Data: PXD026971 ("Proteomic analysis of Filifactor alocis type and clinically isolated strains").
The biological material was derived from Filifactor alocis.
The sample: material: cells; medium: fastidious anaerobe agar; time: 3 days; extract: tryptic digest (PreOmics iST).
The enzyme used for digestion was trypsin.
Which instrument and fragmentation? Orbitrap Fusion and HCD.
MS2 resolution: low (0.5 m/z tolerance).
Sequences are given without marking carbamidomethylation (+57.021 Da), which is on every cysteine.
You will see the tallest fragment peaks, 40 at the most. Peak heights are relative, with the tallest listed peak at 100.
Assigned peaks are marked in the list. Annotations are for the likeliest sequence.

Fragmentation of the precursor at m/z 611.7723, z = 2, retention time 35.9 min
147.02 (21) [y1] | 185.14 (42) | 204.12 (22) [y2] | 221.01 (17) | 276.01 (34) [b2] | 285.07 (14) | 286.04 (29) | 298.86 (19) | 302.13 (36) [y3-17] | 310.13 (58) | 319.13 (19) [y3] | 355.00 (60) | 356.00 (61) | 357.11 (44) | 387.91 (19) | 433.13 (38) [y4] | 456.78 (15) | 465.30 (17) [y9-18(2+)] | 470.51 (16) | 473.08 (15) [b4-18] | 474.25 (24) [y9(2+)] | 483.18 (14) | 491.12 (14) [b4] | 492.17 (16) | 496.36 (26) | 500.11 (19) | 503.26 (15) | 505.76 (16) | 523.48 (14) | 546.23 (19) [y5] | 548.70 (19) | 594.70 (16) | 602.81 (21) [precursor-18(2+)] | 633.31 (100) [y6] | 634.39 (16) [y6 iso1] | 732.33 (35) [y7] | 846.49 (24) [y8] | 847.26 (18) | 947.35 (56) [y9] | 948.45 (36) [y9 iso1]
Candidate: DCTNVSLNDGK
Certainty: 0.99
Precursor mass error: +0.4 ppm | Backbone bonds with an ion: 9 of 10 | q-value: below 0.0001 | Precursor neutral mass: 1221.530 Da | Stretches of unproven order: D1-C2